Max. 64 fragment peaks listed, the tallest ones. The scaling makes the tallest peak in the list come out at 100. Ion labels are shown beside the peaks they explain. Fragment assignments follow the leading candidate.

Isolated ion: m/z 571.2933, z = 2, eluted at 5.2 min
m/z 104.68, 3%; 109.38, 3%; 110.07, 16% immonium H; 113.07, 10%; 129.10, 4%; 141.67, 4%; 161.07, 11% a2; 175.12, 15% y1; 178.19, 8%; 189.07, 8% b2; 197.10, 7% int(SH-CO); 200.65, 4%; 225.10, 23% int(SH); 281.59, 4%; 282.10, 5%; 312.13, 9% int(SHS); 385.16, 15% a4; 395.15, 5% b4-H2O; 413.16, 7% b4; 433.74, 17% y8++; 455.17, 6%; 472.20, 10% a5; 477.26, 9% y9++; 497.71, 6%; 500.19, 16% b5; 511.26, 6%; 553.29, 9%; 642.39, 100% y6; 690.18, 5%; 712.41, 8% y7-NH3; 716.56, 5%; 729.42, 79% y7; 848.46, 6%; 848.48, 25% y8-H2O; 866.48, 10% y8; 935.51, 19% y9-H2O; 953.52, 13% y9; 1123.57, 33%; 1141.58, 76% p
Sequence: GMSHSPSVALR - 0.99
Mods: none; Molecular formula: C47H80N16O15S; Cleavages seen: 5 of 10; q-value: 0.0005; Observed mass: 1140.572 Da; Order not fixed by the main ion series: G1-M2, P6-L10

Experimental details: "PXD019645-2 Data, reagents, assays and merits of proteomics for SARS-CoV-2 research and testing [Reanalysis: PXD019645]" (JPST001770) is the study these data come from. The protease here was trypsin. Instrument: Orbitrap Fusion Lumos.